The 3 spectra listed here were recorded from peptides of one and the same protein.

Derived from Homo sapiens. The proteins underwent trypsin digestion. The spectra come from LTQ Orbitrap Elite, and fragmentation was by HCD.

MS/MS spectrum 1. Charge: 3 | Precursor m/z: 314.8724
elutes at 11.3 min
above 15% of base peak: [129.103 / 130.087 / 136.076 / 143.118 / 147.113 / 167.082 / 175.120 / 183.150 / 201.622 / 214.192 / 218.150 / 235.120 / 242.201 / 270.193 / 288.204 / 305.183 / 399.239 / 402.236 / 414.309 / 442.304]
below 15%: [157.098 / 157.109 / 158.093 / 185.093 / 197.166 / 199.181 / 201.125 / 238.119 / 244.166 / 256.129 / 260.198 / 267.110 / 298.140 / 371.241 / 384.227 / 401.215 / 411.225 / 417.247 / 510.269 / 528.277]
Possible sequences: {"KITVVPSAK": "very strong"}
Assigned peaks:
ion	m/z
y1-H2O	129.103
y1-NH3	130.087
y1	147.113
y2-NH3	201.125
y4^2	201.622
a2	214.192
y2	218.150
int(PSA-H2O)	238.119
int(PSA)	256.129
y3	305.183
y4-H2O	384.227
y8-NH3^2	399.239
y4	402.236
a4	414.309
b4	442.304

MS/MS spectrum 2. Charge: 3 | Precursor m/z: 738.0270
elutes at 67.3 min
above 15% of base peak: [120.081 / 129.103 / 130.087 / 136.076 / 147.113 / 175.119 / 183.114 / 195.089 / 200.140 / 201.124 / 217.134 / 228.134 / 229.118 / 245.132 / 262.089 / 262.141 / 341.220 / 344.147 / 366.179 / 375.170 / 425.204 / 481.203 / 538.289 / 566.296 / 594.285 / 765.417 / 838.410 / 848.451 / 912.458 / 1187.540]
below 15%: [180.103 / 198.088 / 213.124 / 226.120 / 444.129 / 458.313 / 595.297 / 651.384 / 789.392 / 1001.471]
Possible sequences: {"LDDIHPFYADLM(ox)NILYDK": "very strong"}
Assigned peaks:
ion	m/z
imm F	120.081
y1-H2O	129.103
y1-NH3	130.087
imm Y	136.076
y1	147.113
int(NI-CO)	200.140
a2	201.124
int(NI)	228.134
b2	229.118
int(M(ox)N)	262.089
y2	262.141
int(NIL)	341.220
b3	344.147
int(DIH)	366.179
int(LM(ox)N)	375.170
y3	425.204
int(DDIH)	481.203
y4	538.289
a5	566.296
b5	594.285
y6	765.417
b7	838.410
y7-CH4SO	848.451
y7	912.458
b8	1001.471
b10	1187.540

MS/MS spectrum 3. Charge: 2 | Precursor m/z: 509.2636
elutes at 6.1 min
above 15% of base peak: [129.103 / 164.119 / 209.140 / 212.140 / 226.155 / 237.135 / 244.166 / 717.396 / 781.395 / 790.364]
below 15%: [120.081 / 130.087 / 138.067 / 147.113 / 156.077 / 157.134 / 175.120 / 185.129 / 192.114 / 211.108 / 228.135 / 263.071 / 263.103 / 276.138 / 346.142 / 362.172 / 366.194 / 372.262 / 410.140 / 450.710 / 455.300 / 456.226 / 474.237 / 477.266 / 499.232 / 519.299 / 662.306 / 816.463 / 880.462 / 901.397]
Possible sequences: {"HVFDM(ox)KPK": "very strong"}
Assigned peaks:
ion	m/z
imm F	120.081
y1-H2O	129.103
y1-NH3	130.087
y1	147.113
a2	209.140
y2-H2O	226.155
b2	237.135
y2	244.166
int(DM(ox))	263.071
int(FD)	263.103
int(M(ox)K)	276.138
int(VFD)	362.172
b3-H2O	366.194
y3	372.262
int(FDM(ox))	410.140
y4-CH4SO	455.300
parent-CH4SO^2	477.266
b4	499.232
y4	519.299
y6-CH4SO	717.396
y6	781.395
y7-CH4SO	816.463
y7	880.462

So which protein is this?
GTP-binding protein 4 (GTPBP4, Q9BZE4).

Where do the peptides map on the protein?
KITVVPSAK (8-16), LDDIHPFYADLMNILYDK (72-89), HVFDMKPK (612-619).

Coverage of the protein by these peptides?
35 of 634 residues, which is 6%.